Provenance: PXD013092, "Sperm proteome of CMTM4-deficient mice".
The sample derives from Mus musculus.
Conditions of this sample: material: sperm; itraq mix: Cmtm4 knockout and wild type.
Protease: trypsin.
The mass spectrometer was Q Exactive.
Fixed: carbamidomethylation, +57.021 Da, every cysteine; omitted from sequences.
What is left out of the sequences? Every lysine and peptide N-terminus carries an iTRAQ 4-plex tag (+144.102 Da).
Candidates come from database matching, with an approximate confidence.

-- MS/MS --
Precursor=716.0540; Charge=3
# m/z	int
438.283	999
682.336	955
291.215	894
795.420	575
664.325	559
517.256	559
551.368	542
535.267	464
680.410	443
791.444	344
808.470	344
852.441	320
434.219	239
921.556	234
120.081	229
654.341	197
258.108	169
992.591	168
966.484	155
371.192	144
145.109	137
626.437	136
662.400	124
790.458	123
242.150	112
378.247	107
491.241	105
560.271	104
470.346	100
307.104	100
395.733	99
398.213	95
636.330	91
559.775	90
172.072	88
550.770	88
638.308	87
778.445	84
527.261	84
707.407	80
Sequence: MASTFIGNSTAIQELFK 55%; alternatively MSATFIGNSTAIQELFK 30%
Another sequence also explains some of the peaks.
Measured neutral mass: 2145.140 Da
Peak annotations, assuming the first: 291.215: y1+, 438.283: y2+, 551.368: y3+, 680.410: y4+, 808.470: y5+, 921.556: y6+, 992.591: y7+, 434.219: b3+, 535.267: b4+, 682.336: b5+, 795.420: b6+, 852.441: b7+, 966.484: b8+, 662.400: y4-H2O+, 790.458: y5-H2O+, 791.444: y5-NH3+, 395.733: y5-H2O++, 517.256: b4-H2O+, 664.325: b5-H2O+, 654.341: a5+, 172.072: internal GN, 242.150: internal IQ, 258.108: internal QE, 371.192: internal IQE, 120.081: immonium F, 145.109: tag ion